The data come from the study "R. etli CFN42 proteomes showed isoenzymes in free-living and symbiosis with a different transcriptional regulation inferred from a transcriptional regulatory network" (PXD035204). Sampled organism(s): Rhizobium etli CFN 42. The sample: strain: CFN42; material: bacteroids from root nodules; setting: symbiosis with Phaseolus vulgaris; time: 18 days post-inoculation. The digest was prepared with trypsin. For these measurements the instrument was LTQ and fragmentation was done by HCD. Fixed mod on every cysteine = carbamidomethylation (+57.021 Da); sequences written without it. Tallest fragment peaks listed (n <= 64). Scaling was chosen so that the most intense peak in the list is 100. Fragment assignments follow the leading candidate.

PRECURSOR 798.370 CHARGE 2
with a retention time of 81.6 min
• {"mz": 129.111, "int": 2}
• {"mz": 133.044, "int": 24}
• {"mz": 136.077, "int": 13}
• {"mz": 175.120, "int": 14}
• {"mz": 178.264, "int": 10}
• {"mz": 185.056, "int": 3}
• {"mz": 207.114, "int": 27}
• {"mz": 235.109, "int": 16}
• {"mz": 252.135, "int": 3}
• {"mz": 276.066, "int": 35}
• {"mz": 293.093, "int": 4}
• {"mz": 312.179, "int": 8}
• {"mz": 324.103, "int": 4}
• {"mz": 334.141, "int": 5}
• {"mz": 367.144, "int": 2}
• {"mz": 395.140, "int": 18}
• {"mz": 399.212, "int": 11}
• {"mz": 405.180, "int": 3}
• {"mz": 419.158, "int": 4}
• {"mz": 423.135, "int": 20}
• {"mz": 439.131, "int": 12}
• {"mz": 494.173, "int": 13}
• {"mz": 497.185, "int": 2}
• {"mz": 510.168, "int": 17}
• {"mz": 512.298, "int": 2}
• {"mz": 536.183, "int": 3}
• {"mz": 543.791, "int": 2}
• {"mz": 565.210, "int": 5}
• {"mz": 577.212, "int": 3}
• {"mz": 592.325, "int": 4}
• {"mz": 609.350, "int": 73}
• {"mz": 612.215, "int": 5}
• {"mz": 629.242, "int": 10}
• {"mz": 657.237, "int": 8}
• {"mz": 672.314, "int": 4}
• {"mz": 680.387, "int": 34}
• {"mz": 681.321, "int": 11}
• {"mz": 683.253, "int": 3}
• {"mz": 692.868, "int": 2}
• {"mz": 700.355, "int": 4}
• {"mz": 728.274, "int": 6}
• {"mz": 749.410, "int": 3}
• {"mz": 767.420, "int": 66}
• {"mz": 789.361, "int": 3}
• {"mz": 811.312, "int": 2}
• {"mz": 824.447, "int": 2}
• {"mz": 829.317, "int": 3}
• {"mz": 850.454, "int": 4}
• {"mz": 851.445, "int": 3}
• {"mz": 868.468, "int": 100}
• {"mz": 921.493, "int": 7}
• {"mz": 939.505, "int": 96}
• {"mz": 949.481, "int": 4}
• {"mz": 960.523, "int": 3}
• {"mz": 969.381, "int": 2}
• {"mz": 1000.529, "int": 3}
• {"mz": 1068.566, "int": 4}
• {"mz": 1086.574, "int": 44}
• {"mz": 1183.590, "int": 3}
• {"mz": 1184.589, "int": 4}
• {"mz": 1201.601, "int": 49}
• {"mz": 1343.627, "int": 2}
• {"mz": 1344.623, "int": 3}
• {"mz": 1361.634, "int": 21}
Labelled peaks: [(175.120, "y1 +R"), (312.179, "y2 +H"), (399.212, "y3 +S"), (512.298, "y4 +L"), (609.350, "y5 +P"), (680.387, "y6 +A"), (767.420, "y7 +S"), (868.468, "y8 +T"), (939.505, "y9 +A"), (1086.574, "y10 +F"), (543.791, "y10 2+"), (1201.601, "y11 +D"), (1361.634, "y12 +C"), (681.321, "y12 2+"), (235.109, "b2 +AY"), (395.140, "b3 +C"), (510.168, "b4 +D"), (657.237, "b5 +F"), (728.274, "b6 +A"), (829.317, "b7 +T"), (592.325, "y5-NH3"), (749.410, "y7-H2O"), (850.454, "y8-H2O"), (851.445, "y8-NH3"), (921.493, "y9-H2O"), (1068.566, "y10-H2O"), (1183.590, "y11-H2O"), (1343.627, "y12-H2O"), (672.314, "y12-H2O 2+"), (811.312, "b7-H2O"), (969.381, "b9-H2O"), (207.114, "a2"), (367.144, "a3"), (629.242, "a5"), (789.361, "p-H2O 2+"), (276.066, "int(CD)"), (324.103, "int(YC)"), (334.141, "int(DFA)"), (423.135, "int(CDF)"), (439.131, "int(YCD)"), (494.173, "int(CDFA)"), (133.044, "Imm-C(cam)"), (136.077, "Imm-Y"), (1184.589, "y11-H2O isotope"), (1344.623, "y12-H2O isotope")]
Sequences that fit:
* AYCDFATSAPLSHR	near certain
Formula: C69H102N20O22S
Calculated mass: 1594.7198 Da
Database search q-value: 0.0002